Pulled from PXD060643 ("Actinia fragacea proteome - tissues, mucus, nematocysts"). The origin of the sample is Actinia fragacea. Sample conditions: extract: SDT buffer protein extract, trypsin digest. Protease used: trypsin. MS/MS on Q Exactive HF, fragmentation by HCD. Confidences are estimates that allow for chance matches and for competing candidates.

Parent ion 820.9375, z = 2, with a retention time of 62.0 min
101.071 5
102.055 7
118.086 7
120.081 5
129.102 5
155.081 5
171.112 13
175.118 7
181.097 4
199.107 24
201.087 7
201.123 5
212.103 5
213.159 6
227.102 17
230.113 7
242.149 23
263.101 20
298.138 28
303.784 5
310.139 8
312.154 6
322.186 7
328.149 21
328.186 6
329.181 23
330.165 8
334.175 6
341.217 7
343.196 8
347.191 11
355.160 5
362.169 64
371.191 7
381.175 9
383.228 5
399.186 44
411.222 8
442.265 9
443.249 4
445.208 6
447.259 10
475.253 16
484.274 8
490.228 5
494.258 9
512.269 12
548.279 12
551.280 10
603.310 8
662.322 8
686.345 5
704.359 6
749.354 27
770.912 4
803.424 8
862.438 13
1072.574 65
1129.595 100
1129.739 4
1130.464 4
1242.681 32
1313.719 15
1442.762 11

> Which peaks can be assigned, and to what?
102.06 → imm E
120.08 → imm F
155.08 → GP internal
171.11 → a2
175.12 → y1
181.10 → b2-H2O
199.11 → b2
201.09 → EA internal
201.12 → LS internal
212.10 → NP internal
227.10 → PE internal
242.15 → ALG internal
298.14 → PEA internal
310.14 → b3-H2O
322.19 → y2
328.15 → b3
371.19 → a4
381.18 → b4-H2O
399.19 → b4
411.22 → PEAL internal
484.27 → a5
494.26 → b5-H2O
512.27 → b5
548.28 → y4
551.28 → b6-H2O
662.32 → y5
749.35 → y6
862.44 → y7
1072.57 → y9
1129.60 → y10
1242.68 → y11
1313.72 → y12
1442.76 → y13

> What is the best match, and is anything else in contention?
TPEALGPLLSNPEFR
Certainty: 99%

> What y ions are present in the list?
y1, y2, y4, y5, y6, y7, y9, y10, y11, y12 and y13.

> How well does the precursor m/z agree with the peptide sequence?
The calculated value is m/z 820.9358, and the resulting error is +2.1 ppm.

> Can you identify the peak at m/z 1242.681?
m/z 1242.681, ion y11, the last 11 residues (LGPLLSNPEFR), charge 1+.